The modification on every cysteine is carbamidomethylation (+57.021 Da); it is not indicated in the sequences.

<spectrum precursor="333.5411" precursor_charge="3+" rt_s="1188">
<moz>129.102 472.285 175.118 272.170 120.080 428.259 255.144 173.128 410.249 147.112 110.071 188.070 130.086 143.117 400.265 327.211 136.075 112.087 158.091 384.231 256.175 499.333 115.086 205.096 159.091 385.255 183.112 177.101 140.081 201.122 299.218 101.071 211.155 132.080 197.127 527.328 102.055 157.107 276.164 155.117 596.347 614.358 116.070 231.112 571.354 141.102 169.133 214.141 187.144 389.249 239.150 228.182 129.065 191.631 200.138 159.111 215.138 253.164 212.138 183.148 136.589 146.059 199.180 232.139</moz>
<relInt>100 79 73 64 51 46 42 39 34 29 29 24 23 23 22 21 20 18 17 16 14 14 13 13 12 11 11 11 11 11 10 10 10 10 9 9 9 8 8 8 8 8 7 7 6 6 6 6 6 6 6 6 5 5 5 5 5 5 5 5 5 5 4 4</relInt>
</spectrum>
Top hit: RVATVSLPR 99%
Modified residues: none
Monoisotopic mass: 997.6033 Da
Bond coverage: 7 of 8
Species: Sus scrofa
Neutral mass: 997.601 Da
Cleavage: one end was not made by the enzyme
Residues the ladder does not order: R1-V2
Peak labels: 112.087 = immonium R-NH3 | 120.080 = b2-NH3++ | 136.589 = y2++ | 157.107 = y1-H2O | 158.091 = y1-NH3 | 173.128 = int(TV-CO) | 175.118 = y1 | 183.112 = int(TV-H2O) | 201.122 = int(TV) | 228.182 = a2 | 239.150 = b2-NH3 | 255.144 = y2-NH3 | 256.175 = b2 | 272.170 = y2 | 299.218 = a3 | 327.211 = b3 | 385.255 = y3 | 400.265 = a4 | 410.249 = b4-H2O | 428.259 = b4 | 472.285 = y4 | 499.333 = a5 | 527.328 = b5 | 571.354 = y5 | 596.347 = b6-H2O | 614.358 = b6

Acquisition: Material from Homo sapiens was analysed. Experimental condition: strain: HEK-293T; material: cell lysate; treatment: anti-Flag pull-down of Flag-S100A6; genotype: overexpression of Flag-S100A6; extract: anti-Flag immunoprecipitate, SDS-PAGE gel band. Enzyme used for proteolysis: trypsin. Note that the data were acquired on Q Exactive with HCD fragmentation.